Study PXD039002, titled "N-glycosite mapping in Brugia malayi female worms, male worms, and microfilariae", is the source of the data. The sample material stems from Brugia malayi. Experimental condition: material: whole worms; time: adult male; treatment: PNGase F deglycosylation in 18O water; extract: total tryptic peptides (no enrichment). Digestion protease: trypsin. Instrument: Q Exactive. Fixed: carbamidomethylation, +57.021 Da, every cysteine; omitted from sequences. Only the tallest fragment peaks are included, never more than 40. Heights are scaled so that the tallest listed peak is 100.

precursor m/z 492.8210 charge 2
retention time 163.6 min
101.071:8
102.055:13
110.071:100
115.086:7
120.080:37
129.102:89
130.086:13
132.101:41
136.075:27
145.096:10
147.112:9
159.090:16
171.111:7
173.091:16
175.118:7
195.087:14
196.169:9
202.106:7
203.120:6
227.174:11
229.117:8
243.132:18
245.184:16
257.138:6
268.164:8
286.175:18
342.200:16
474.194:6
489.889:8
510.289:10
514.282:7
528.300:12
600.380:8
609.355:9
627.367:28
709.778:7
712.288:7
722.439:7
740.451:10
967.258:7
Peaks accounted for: 102.06 immonium E | 132.10 y1 | 145.10 a2 | 173.09 b2 | 227.17 y2-H2O | 245.18 y2 | 268.16 b3-H2O | 286.18 b3 | 342.20 LEV internal | 510.29 b5-H2O | 528.30 b5 | 609.36 b6-H2O | 627.37 b6 | 722.44 b7-H2O | 740.45 b7
Candidates, best first:
1. TAILEVLIL	very strong, 99%
PTMs: none | Formula: C47H85N9O13 | Precursor error: +0.8 ppm | Matched intensity: 34% | Protein match: N-acetyl-D-glucosamine kinase (Bm6204, A0A0K0JM48) | Precursor neutral mass: 983.627 Da